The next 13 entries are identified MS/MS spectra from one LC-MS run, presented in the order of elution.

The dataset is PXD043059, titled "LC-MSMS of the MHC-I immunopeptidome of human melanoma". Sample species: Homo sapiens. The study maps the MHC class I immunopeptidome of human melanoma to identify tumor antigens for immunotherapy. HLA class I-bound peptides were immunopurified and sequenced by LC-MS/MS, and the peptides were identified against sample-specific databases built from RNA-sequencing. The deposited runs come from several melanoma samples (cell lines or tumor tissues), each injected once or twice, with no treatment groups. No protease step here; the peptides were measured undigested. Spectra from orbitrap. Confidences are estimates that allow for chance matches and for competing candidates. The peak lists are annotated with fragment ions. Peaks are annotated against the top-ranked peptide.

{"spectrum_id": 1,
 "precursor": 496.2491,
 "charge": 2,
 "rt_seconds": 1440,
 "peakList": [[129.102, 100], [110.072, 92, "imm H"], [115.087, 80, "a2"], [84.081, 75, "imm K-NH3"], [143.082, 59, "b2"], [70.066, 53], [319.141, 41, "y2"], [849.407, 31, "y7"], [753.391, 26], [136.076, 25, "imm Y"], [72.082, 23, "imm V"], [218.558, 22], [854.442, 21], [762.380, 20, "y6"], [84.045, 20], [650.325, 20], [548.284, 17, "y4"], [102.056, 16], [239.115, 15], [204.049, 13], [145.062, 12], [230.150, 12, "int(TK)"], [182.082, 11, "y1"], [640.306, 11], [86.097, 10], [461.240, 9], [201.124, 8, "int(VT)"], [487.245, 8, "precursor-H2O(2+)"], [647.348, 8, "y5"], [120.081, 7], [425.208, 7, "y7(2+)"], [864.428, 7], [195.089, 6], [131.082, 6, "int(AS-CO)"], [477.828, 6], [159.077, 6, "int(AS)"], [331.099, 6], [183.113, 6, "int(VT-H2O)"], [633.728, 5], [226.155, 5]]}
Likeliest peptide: AASDVTKHY (confidence 99%)
Theoretical neutral mass: 990.4771 Da | Observed mass: 990.484 Da

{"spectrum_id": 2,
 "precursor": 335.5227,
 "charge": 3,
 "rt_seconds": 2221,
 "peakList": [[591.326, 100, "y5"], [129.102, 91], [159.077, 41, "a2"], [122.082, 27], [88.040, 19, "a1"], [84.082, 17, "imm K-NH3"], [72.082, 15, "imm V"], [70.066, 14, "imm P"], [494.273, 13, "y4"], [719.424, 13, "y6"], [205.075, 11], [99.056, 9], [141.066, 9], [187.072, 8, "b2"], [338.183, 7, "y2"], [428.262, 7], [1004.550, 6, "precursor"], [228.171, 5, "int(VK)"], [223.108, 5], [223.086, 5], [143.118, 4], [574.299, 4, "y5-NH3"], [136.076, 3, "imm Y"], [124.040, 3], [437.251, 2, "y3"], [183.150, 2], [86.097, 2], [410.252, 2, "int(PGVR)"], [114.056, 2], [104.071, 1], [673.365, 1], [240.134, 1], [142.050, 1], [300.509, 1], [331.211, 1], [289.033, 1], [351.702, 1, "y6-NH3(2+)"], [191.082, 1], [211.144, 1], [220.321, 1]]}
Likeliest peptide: DAVKPGVRY (confidence 99%)
Theoretical neutral mass: 1003.5451 Da | Observed mass: 1003.546 Da

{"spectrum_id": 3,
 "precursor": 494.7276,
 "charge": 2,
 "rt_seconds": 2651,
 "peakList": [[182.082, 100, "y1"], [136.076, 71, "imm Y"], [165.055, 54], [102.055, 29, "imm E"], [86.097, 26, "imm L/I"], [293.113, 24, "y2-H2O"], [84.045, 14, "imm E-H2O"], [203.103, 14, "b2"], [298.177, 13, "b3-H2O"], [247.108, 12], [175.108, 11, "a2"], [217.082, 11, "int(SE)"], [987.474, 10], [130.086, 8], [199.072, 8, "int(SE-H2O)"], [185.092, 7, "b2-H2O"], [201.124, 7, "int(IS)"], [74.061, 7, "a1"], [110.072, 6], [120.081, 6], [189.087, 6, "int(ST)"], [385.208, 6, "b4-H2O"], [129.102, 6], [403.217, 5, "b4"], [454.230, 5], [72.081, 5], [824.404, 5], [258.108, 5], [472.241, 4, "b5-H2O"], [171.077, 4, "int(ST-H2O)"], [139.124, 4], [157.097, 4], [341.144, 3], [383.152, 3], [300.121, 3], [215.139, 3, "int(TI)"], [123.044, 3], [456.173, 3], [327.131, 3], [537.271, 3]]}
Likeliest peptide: TTISSTSEY (confidence 90%)
Theoretical neutral mass: 987.4397 Da | Observed mass: 987.441 Da

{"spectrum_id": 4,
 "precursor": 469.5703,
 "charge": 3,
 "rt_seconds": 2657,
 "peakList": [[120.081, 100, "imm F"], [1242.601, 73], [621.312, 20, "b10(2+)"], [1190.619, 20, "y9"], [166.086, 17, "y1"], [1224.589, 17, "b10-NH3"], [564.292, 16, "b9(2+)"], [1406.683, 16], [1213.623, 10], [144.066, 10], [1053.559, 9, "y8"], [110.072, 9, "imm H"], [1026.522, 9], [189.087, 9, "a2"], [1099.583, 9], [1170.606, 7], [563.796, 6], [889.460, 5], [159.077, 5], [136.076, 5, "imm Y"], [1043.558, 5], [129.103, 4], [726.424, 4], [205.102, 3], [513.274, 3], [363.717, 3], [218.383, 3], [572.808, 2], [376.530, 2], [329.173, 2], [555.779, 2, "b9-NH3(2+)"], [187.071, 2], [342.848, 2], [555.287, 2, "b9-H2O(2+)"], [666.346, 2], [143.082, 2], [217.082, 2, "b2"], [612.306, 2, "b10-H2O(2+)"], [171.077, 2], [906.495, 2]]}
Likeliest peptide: DTHQRIRGYNF (confidence 90%)
Theoretical neutral mass: 1405.6851 Da | Observed mass: 1405.689 Da

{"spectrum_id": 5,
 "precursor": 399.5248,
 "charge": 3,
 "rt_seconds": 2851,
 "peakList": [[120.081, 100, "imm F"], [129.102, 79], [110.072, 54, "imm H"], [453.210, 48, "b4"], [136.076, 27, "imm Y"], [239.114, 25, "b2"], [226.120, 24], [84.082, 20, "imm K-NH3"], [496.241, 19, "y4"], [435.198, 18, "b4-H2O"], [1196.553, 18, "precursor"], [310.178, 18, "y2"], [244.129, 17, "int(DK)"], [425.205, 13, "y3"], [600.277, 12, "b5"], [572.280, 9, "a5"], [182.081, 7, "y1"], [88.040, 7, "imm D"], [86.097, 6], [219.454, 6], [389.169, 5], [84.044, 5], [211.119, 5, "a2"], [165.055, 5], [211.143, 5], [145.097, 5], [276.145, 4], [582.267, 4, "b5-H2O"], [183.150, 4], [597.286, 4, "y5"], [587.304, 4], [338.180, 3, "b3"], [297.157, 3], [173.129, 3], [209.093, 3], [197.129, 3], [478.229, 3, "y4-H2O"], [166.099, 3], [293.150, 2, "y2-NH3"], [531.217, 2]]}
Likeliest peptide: HTVDFTADKY (confidence 99%)
Theoretical neutral mass: 1195.5510 Da | Observed mass: 1195.553 Da

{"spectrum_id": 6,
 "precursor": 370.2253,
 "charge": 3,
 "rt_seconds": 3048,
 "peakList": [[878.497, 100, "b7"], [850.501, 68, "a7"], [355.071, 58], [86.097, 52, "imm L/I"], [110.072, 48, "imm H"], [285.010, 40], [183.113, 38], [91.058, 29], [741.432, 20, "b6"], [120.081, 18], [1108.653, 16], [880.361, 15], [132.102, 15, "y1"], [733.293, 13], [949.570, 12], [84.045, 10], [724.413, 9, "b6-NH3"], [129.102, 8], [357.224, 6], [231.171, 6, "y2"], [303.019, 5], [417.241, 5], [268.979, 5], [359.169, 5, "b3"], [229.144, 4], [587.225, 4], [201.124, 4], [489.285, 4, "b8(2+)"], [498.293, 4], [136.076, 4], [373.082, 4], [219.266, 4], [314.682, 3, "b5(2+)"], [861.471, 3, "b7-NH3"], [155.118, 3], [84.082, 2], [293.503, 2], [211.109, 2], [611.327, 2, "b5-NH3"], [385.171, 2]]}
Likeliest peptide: SRDRLIHVL (confidence 99%)
Theoretical neutral mass: 1107.6513 Da | Observed mass: 1107.654 Da

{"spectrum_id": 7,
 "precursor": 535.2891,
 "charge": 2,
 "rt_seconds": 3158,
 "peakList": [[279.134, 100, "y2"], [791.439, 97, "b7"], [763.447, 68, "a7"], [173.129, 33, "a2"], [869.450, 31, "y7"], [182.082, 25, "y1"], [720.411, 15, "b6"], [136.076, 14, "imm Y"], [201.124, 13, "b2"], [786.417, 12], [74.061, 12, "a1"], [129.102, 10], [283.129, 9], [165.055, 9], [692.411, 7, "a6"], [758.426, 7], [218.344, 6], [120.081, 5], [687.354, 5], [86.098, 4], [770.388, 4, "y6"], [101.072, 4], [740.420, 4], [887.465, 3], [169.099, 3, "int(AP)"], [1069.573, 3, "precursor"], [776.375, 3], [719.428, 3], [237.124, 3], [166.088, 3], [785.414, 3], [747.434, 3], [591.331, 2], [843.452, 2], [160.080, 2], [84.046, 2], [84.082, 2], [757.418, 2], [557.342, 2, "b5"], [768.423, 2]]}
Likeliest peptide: TVVRTYAPY (confidence 99%)
Theoretical neutral mass: 1068.5604 Da | Observed mass: 1068.564 Da

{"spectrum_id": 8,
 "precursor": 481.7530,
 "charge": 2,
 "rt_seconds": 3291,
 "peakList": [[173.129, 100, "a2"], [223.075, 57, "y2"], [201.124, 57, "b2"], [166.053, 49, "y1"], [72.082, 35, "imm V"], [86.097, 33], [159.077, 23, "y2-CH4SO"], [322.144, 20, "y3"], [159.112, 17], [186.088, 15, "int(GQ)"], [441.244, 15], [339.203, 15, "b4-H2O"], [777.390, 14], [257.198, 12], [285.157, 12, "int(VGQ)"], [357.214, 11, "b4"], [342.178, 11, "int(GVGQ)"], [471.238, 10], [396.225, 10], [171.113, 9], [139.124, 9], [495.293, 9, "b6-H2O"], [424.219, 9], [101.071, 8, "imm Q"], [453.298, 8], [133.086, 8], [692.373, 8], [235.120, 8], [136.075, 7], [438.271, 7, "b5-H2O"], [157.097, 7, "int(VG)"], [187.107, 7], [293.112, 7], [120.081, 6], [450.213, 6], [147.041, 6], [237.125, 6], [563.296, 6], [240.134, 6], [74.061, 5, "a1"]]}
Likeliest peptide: TVVGVGQVGM(+15.99) (confidence 99%)
Theoretical neutral mass: 961.4903 Da | Observed mass: 961.491 Da

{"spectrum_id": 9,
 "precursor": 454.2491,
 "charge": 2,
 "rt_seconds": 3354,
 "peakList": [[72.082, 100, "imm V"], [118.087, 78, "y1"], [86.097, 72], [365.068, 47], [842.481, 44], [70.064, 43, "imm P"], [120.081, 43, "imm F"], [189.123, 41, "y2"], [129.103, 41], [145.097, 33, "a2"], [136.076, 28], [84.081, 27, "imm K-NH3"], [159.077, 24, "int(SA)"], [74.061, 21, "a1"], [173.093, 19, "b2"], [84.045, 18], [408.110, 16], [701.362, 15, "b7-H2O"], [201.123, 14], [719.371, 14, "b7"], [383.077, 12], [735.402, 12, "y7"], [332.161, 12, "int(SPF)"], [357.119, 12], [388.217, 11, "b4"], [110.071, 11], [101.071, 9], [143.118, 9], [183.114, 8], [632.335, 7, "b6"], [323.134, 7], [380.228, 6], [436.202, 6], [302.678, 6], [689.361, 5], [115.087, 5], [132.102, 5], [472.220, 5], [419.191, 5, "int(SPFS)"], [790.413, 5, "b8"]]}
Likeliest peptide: TAKSPFSAV (confidence 99%)
Theoretical neutral mass: 906.4811 Da | Observed mass: 906.484 Da

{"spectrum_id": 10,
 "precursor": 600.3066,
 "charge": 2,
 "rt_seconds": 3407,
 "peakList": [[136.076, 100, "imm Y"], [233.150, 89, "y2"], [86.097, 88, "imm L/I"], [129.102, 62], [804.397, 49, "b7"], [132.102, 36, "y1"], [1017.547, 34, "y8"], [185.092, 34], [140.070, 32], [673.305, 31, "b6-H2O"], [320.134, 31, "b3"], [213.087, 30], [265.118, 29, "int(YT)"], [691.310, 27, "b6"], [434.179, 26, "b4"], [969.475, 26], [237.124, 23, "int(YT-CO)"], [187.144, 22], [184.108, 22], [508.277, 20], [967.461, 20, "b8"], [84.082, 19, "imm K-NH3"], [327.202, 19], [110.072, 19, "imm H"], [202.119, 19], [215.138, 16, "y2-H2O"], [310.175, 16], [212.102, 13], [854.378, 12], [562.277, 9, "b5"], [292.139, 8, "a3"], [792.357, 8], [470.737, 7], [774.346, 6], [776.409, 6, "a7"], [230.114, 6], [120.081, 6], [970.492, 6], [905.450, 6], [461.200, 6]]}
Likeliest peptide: (-17.03)-QAHNKEIYTI (confidence 99%)
Theoretical neutral mass: 1198.5982 Da | Observed mass: 1198.599 Da

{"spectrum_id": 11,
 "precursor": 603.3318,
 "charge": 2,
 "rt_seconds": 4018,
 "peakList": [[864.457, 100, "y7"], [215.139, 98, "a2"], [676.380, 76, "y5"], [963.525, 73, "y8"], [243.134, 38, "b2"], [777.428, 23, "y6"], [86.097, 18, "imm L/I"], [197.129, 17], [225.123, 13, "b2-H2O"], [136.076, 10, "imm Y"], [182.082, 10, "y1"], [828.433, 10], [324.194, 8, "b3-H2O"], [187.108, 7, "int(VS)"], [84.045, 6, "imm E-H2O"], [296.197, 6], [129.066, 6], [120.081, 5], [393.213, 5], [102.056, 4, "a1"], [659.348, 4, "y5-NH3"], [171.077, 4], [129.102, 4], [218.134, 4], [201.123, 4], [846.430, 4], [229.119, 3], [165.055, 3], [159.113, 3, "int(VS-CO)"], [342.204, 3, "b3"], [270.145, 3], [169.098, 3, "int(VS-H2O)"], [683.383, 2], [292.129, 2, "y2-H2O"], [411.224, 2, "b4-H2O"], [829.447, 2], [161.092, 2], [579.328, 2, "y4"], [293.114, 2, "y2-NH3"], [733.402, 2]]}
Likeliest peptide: EIVSTPRLQY (confidence 99%)
Theoretical neutral mass: 1204.6452 Da | Observed mass: 1204.649 Da

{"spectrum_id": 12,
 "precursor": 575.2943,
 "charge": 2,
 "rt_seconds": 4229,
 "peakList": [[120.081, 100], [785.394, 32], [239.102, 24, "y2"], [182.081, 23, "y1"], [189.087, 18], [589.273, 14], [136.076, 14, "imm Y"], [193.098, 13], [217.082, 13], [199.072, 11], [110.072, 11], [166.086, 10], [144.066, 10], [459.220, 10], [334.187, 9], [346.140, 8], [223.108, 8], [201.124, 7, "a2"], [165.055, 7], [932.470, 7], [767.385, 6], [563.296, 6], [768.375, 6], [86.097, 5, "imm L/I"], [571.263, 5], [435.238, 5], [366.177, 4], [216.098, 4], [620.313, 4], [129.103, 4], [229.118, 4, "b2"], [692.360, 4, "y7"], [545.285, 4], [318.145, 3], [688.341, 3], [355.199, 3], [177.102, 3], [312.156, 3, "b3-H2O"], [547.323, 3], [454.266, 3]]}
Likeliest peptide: EVTQPSLGVGY (confidence 90%)
Theoretical neutral mass: 1148.5714 Da | Observed mass: 1148.574 Da

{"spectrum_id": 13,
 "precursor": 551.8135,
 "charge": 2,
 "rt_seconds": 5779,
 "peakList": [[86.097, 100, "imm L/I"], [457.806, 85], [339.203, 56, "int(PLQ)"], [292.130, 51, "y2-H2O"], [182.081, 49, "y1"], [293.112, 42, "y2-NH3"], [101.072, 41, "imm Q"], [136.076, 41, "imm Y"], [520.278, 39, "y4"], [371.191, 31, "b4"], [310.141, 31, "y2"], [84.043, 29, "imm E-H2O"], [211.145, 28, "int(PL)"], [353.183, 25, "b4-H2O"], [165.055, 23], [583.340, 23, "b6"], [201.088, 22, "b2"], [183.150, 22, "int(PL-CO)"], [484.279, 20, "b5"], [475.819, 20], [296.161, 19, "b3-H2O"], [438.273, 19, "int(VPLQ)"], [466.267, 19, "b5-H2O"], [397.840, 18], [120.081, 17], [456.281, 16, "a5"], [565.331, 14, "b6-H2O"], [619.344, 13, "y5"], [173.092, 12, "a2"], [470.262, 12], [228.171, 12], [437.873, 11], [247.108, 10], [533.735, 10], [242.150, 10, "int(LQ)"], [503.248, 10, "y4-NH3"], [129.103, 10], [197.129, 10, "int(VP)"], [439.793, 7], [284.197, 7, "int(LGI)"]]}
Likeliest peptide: EALGIVPLQY (confidence 99%)
Theoretical neutral mass: 1101.6070 Da | Observed mass: 1101.612 Da